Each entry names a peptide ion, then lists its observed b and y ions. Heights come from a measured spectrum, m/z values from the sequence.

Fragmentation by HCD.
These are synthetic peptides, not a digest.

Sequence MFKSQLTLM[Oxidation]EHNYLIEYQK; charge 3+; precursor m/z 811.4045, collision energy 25
147.113 179 y1
279.116 130 b2
407.211 151 b3
438.235 238 y3
738.852 106 b12++
820.384 185 b13++
849.414 329 y13++
876.926 139 b14++
905.956 243 y14++
933.468 136 b15++
969.985 135 y15++
997.989 194 b16++
1013.501 999 y16++
1070.552 102 y8
1077.549 413 y17++

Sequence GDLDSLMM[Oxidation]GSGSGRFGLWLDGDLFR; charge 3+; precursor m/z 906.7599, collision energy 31
173.056 68 b2
175.119 150 y1
286.140 181 b3
401.167 209 b4
435.271 360 y3
488.199 200 b5
601.283 237 b6
607.320 707 y5
722.347 261 y6
732.323 110 b7
776.407 89 y13++
819.923 106 y14++
835.431 219 y7
848.434 315 y15++
891.950 200 y16++
920.460 999 y17++
993.978 412 y18++
1021.510 210 y8
1059.498 548 y19++
1116.040 230 y20++
1217.070 94 y22++

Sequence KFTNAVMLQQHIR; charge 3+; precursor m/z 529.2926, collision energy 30
175.119 369 y1
213.135 31 y3++
276.171 96 b2
281.653 28 b5++
288.203 263 y2
331.187 59 b6++
341.193 101 y5++
396.707 28 b7++
397.735 147 y6++
425.262 551 y3
463.255 239 y7++
491.261 78 b4
512.790 131 y8++
548.308 98 y9++
553.320 836 y4
562.298 535 b5
605.330 132 y10++
649.837 27 b11++
655.854 324 y11++
661.367 617 b6
681.379 999 y5
729.388 341 y12++
792.407 559 b7
794.463 695 y6
905.491 173 b8
925.504 839 y7
1024.572 158 y8
1033.550 23 b9
1095.609 71 y9
1161.609 45 b10
1209.652 23 y10

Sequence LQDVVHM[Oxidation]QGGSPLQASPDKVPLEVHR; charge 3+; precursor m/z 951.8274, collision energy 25
175.119 485 y1
242.150 252 b2
312.178 69 y2
357.177 265 b3
411.246 207 y3
456.245 331 b4
489.298 171 y8++
555.314 155 b5
595.338 496 y10++
633.301 65 b12++
638.854 260 y11++
674.373 133 y12++
738.402 154 y13++
750.426 999 y6
753.872 159 b14++
789.391 228 b15++
832.907 164 b16++
839.408 215 b7
843.470 326 y15++
849.494 170 y7
915.497 92 y17++
944.008 441 y18++
967.467 188 b8
977.589 133 y8
1002.994 74 b19++
1008.037 363 y19++
1052.528 283 b20++
1081.555 592 y20++
1150.084 549 y21++
1168.542 207 b11
1189.669 569 y10
1199.618 134 y22++
1276.701 186 y11
1306.666 126 y24++
1340.182 100 b25++
1347.738 124 y12
1378.678 101 b13

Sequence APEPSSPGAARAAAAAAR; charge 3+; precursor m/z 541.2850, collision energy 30
169.097 87 b2
175.119 15 y1
298.140 64 b3
388.230 2 y4
414.744 4 y9++
450.262 3 y10++
459.267 4 y5
478.773 13 y11++
527.299 134 y12++
530.305 4 y6
570.815 48 y13++
601.342 4 y7
614.331 85 y14++
662.858 999 y15++
688.849 2 b16++
724.368 2 b17++
727.379 209 y16++
775.905 22 y17++

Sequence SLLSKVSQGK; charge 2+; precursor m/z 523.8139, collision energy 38
147.113 130 y1
201.123 948 b2
204.134 295 y2
314.207 72 b3
323.698 89 y6++
332.193 144 y3
367.214 155 y7++
401.239 31 b4
419.225 741 y4
423.756 222 y8++
480.298 51 y9++
518.293 567 y5
529.334 9 b5
628.403 77 b6
646.388 315 y6
733.420 999 y7
846.504 586 y8
900.515 7 b9
959.588 7 y9

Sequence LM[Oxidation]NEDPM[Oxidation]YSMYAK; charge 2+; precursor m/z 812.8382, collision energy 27
147.113 86 y1
218.150 146 y2
261.127 581 b2
375.170 118 b3
381.213 167 y3
503.722 40 y8++
504.212 231 b4
512.254 47 y4
599.286 181 y5
619.239 291 b5
756.296 161 y12++
762.349 105 y6
863.327 36 b7
1006.437 999 y8
1121.464 412 y9
1244.463 48 b10
1250.507 155 y10
1364.550 688 y11